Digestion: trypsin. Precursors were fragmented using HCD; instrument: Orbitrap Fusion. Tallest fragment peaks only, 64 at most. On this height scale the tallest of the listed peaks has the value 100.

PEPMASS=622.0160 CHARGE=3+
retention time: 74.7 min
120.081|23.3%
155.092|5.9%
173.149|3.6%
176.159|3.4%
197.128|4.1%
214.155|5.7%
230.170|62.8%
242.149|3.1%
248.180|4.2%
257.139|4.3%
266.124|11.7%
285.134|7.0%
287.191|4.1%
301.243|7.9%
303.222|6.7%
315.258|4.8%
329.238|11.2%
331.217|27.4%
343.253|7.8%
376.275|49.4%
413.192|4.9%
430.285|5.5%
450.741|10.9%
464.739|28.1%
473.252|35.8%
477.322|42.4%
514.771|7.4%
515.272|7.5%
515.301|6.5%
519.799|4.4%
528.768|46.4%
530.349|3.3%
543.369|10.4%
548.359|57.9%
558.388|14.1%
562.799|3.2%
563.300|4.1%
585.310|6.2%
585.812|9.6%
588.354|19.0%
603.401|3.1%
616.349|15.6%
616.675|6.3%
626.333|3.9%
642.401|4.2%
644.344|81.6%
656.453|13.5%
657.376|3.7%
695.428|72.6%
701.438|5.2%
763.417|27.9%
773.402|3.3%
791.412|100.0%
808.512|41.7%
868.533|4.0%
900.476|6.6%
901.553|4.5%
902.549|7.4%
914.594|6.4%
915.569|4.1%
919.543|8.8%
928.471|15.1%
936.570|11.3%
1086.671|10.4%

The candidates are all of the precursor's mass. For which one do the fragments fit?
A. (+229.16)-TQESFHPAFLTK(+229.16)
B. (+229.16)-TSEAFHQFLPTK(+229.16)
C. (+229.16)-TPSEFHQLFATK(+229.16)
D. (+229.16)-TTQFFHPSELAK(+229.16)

The answer is (+229.16)-TPSEFHQLFATK(+229.16), option C.

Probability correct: 99%
Explained peaks: imm F 120.081, internal QL-CO 214.155, cleaved tag 230.170, internal QL 242.149, internal FH-CO 257.139, internal HQ 266.124, internal FH 285.134, a1+ 303.222, b1+ 331.217, y1+ 376.275, internal FHQ 413.192, b6++ 464.739, y2+ 477.322, b3+ 515.301, b7++ 528.768, y3-H2O+ 530.349, y3+ 548.359, b8++ 585.310, a4+ 616.349, b4-H2O+ 626.333, b4+ 644.344, y4+ 695.428, a5+ 763.417, b5-H2O+ 773.402, b5+ 791.412, y5+ 808.512, a6+ 900.476, y6-NH3+ 919.543, b6+ 928.471, y6+ 936.570